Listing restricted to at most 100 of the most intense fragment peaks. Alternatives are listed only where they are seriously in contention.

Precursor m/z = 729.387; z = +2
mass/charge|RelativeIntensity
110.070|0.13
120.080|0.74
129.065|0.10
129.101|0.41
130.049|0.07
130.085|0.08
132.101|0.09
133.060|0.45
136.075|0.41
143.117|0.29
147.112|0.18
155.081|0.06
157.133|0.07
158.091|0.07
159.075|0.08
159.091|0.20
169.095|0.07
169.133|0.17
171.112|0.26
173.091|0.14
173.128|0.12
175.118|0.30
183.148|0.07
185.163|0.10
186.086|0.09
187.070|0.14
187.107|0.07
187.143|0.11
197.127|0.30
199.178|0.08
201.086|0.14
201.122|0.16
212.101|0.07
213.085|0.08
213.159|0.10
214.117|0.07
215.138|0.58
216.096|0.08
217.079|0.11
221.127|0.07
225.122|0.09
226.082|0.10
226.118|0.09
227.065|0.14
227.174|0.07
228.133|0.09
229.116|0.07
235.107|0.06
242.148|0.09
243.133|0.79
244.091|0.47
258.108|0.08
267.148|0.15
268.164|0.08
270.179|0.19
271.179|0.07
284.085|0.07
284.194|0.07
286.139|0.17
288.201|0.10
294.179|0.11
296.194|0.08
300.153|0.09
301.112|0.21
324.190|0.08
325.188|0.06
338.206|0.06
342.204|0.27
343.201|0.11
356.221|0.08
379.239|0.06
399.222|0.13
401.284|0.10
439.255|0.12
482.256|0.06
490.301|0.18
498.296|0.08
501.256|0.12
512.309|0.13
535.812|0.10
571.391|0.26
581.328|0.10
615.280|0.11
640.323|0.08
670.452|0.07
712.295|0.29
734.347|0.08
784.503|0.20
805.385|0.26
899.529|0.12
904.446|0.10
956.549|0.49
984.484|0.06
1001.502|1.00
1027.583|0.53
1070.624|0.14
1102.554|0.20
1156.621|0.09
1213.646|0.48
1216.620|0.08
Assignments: y1 (175.118) | y2 (288.201) | y6 (734.347) | y7 (805.385) | y8 (904.446) | y9 (1001.502) | y9(2+) (501.256) | y10 (1102.554) | b2 (243.133) | b3 (356.221) | y1-17 (158.091) | y2-17 (271.179) | y9-17 (984.484) | b2-18 (225.122) | b3-18 (338.206) | b4-18 (439.255) | a2 (215.138) | internal PVA (268.164) | internal EGL (300.153)
Leading candidate: ELLTPVAMEEGLR, 0.99
PTMs: none
Formula: C63H108N16O21S
Calculated mass: 1456.7596 Da
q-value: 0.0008
Measured neutral mass: 1456.759 Da
Residues the ladder does not order: E1-L2, M8-G11

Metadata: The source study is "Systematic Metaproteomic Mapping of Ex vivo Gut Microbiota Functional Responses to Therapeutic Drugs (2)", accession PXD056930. Experimental condition: organism: human gut metagenome; material: feces (ex vivo cultured gut microbiota). Digestion was done with trypsin. Measured on Orbitrap Exploris 480 (HCD).